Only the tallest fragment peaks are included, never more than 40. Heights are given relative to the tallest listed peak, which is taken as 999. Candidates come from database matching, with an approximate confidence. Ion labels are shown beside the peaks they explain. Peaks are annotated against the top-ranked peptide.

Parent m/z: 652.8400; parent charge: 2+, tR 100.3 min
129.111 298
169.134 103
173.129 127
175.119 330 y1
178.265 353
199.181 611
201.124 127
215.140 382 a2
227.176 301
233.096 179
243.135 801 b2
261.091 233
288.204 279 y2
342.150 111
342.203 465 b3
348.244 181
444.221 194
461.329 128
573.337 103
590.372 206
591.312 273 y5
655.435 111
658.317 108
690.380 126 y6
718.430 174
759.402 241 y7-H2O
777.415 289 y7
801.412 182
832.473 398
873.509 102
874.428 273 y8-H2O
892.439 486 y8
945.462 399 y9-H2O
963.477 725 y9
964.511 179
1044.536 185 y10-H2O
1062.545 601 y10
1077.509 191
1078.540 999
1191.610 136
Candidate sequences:
1. LEVADSVSSELR	99%
Modified residues: none
Elemental formula: C54H93N15O22
Monoisotopic mass: 1303.6620 Da
Backbone bonds with an ion: 8 of 11
Species: Rhizobium etli
Neutral mass: 1303.665 Da

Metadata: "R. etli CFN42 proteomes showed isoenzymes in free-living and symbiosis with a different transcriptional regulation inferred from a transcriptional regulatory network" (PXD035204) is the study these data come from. The specimen is from Rhizobium etli CFN 42. Sample conditions: strain: CFN42; material: free-living cells; setting: free-living culture; time: 6 h growth; medium: minimal medium with ammonium chloride and succinate. Proteolysis was carried out with trypsin. Fragmentation: HCD; instrument: LTQ.